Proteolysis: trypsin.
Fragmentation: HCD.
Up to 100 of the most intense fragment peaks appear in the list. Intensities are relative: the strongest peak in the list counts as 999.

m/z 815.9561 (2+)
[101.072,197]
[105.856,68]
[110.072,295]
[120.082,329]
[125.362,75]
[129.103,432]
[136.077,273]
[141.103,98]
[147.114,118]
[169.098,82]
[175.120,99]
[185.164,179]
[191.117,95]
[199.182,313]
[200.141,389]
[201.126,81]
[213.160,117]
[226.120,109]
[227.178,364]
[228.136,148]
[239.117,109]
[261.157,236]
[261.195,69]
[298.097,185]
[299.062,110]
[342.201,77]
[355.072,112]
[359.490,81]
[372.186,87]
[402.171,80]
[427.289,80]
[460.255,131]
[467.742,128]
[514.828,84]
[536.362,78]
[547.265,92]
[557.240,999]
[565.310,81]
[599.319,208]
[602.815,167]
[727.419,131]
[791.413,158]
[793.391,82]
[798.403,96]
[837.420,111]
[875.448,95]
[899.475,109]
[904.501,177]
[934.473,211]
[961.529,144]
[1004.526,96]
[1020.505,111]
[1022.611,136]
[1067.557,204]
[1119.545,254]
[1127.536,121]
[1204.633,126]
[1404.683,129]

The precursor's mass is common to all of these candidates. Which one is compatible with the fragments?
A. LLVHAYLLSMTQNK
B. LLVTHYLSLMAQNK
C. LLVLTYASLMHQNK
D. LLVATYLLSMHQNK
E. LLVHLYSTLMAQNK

Answer: B

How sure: very strong, 99%
Fragment ions: 129.103 (y1-H2O); 227.178 (b2); 199.182 (a2); 110.072 (immonium H); 136.077 (immonium Y); 261.157 (y2); 1067.557 (y9); 101.072 (immonium Q); 904.501 (y8); 602.815 (y10^2); 791.413 (y7); 1022.611 (b9-H2O); 460.255 (y4); 727.419 (b6); 1204.633 (y10); 147.114 (y1); 372.186 (y3-NH3); 427.289 (b4)